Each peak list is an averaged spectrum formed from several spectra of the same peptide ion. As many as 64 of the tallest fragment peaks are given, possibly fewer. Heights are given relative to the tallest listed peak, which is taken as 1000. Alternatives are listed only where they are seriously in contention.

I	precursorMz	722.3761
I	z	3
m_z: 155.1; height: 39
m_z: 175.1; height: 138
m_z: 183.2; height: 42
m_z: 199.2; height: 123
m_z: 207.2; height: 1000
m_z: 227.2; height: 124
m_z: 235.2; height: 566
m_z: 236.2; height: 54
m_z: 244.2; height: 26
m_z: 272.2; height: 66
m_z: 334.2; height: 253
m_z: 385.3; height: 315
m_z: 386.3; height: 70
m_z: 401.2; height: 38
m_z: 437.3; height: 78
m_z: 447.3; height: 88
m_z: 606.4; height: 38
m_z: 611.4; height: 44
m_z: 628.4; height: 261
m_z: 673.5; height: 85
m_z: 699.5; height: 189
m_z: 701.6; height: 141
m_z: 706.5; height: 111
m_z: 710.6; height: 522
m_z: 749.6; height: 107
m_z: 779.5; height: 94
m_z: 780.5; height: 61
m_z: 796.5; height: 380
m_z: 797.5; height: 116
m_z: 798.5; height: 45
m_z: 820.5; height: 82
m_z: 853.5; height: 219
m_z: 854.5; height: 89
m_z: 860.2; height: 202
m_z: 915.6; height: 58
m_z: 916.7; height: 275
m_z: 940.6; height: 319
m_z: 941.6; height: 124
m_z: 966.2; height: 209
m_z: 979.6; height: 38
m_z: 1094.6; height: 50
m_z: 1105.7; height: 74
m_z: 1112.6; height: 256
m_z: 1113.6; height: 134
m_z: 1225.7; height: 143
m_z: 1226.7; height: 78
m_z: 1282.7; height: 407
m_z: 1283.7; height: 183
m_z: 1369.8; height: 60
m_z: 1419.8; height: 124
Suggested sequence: SFVLWLHGLGDSGPANEPIR
Estimated confidence: near certain, 99%
PTMs: none
Calculated mass: 2164.1065 Da
Peak annotations: y1+ 175.1, y3+ 385.3, y5+ 628.4, y6+ 699.5, y7+ 796.5, y8+ 853.5, y11+ 1112.6, y13+ 1282.7, y14+ 1419.8, y14++ 710.6, y16++ 860.2, y17++ 916.7, y18++ 966.2, b2+ 235.2, b3+ 334.2, b4+ 447.3, b13+ 1369.8, y7-NH3+ 779.5, y11-H2O+ 1094.6, y14-H2O++ 701.6, a2+ 207.2, y9+ or b8+ 940.6, y12+ or b11+ 1225.7, y3+ 13C 386.3, y7-NH3+ 13C 780.5, y7+ 13C 797.5, y8+ 13C 854.5, y11+ 13C 1113.6, y13+ 13C 1283.7

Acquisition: This sample is of Zea mays origin. Fragmentation was carried out by HCD. Fragments were measured at unit resolution, so match them within 0.5 m/z.